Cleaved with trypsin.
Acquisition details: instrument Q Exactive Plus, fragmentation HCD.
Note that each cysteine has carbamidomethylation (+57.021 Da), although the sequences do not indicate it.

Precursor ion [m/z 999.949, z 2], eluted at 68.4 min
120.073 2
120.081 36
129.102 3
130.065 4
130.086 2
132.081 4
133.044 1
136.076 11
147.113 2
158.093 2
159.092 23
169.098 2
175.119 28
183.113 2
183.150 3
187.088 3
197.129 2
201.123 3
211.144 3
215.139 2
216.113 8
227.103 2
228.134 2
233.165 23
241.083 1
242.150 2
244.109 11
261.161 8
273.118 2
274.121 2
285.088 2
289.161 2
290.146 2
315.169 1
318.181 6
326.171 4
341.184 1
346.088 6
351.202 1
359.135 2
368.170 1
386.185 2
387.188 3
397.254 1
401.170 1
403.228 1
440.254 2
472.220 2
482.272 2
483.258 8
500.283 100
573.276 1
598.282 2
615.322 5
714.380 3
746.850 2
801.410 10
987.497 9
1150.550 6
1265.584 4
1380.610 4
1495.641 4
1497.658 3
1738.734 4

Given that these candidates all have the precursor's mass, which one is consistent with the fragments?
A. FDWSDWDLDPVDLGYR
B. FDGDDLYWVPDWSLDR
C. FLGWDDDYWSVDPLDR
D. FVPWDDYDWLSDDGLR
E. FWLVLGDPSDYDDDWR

FLGWDDDYWSVDPLDR (C).

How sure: confident
Peak identities: 120.08 Imm-F | 136.08 Imm-Y | 158.09 y1-17 | 159.09 Imm-W | 175.12 y1 | 183.15 int. PL-28 | 211.14 int. PL | 216.11 int. GW-28 | 233.17 a2 | 244.11 int. GW | 261.16 b2 | 273.12 y2-17 | 274.12 int. WS | 290.15 y2 | 318.18 b3 | 326.17 int. DPL | 346.09 int. DDD | 359.14 int. GWD | 403.23 y3 | 472.22 int. LGWD | 482.27 y4-18 | 483.26 y4-17 | 500.28 y4 | 598.28 y5-17 | 714.38 y6 | 801.41 y7 | 987.50 y8 | 1150.55 y9 | 1265.58 y10 | 1380.61 y11 | 1495.64 y12 | 1738.73 y14